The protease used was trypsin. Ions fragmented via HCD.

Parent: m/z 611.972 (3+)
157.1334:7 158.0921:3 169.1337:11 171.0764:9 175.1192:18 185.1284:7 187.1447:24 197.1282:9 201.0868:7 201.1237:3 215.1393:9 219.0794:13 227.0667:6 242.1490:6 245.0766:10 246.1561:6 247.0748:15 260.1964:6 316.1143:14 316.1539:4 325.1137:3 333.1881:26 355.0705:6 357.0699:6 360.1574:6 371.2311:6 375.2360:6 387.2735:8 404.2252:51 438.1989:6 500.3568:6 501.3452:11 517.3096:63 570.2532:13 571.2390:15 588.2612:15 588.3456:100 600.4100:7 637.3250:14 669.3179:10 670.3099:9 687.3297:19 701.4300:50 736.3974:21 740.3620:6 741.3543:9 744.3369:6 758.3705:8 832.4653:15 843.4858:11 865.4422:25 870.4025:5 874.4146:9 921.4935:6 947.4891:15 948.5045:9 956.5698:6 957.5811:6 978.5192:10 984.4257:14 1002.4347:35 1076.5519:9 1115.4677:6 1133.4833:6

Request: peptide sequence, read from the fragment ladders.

With a charge of 3+, the precursor at m/z 611.972 amounts to 1832.894 Da as a neutral molecule.

y series, reading in from the C-terminus, initial value water plus a proton (19.018):
y1 175.1192: +156.1014 = R
y2 246.1561: +71.0369 = A
y3 333.1881: +87.0320 = S
y4 404.2252: +71.0371 = A
y5 517.3096: +113.0844 = L/I
y6 588.3456: +71.0360 = A
y7 701.4300: +113.0844 = L/I
y8 832.4653: +131.0353 = M
y9 947.4891: +115.0238 = D
Difference between MH+ and the last y ion: 886.41 = an open gap

b-ion series, N-terminus onward, starting at 1.007 (a proton):
b(n) 588.2612: +587.2539 = an open gap
b(n) 687.3297: +99.0685 = V
b(n) 758.3705: +71.0408 = A
b(n) 1002.4347: +244.0642 = perhaps D + E (order unknown)
b(n) 1133.4833: +131.0486 = M

b 758.3705 plus y 947.4891 differs from the neutral mass plus two protons by 129.05 = E

So far the sequence reads [gap 587.2539]VAEDMLALASAR, with masses in place of the unread parts. Read L as L or I.

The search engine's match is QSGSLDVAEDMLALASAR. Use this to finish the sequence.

587.2539 = QSGSLD (calculated 587.255)
The whole peptide comes to 1832.894 Da, against 1832.894 measured.

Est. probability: 0.99
What each peak is: {"157.1334": "internal-LA-CO", "158.0921": "y1-NH3+", "175.1192": "y1+", "185.1284": "internal-LA", "201.0868": "internal-AE", "201.1237": "internal-SL", "227.0667": "internal-ED-H2O", "245.0766": "internal-ED", "246.1561": "y2+", "316.1143": "internal-AED", "333.1881": "y3+", "404.2252": "y4+", "517.3096": "y5+", "570.2532": "b6-H2O+", "571.2390": "b6-NH3+", "588.2612": "b6+", "588.3456": "y6+", "669.3179": "b7-H2O+", "670.3099": "b7-NH3+", "687.3297": "b7+", "701.4300": "y7+", "740.3620": "b8-H2O+", "758.3705": "b8+", "832.4653": "y8+", "947.4891": "y9+", "984.4257": "b10-H2O+", "1002.4347": "b10+", "1076.5519": "y10+", "1115.4677": "b11-H2O+", "1133.4833": "b11+"}
Probably co-isolated: DMLEVFDISR (2+, m/z 612.80): b2+ 247.0748, b3+ 360.1574, y3+ 375.2360, y6+ 736.3974, y7+ 865.4422, y8+ 978.5192